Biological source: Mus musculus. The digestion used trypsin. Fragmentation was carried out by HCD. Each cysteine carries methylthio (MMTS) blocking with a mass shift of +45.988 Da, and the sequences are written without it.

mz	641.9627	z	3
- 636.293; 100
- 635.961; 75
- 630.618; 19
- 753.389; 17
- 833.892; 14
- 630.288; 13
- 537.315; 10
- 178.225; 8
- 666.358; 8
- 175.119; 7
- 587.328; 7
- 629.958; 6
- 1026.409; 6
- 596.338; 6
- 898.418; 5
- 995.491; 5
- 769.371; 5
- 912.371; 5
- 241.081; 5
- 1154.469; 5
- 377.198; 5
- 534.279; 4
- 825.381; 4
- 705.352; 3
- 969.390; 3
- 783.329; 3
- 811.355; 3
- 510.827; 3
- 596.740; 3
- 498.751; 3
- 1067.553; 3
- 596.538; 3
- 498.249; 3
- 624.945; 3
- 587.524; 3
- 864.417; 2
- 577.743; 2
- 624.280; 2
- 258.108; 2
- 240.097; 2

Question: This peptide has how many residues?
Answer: 16 residues long.

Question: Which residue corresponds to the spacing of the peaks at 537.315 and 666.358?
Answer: The interval measures 129.043 and matches glutamate (E), residue mass 129.043.

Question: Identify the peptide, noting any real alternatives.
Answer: QEEERQEGGQSESFKR - 99%

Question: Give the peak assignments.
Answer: y1 at 175.119, b2-H2O at 240.097, b2-NH3 at 241.081, b2 at 258.108, y6 2+ at 377.198, y9 2+ at 498.249, y9 2+ 13C at 498.751, y4 at 537.315, b10-NH3 2+ at 577.743, prec-H2O 3+ at 635.961, prec-NH3 3+ at 636.293, y5 at 666.358, y6 at 753.389, y13 2+ at 769.371, b6-NH3 at 783.329, y14-NH3 2+ at 825.381, y14 2+ at 833.892, y7-NH3 at 864.417, y15 2+ at 898.418, b7-NH3 at 912.371, b8-NH3 at 969.390, y9 at 995.491, b9-NH3 at 1026.409, b10-NH3 at 1154.469

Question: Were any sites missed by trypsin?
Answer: 2 missed, following R5 and K15.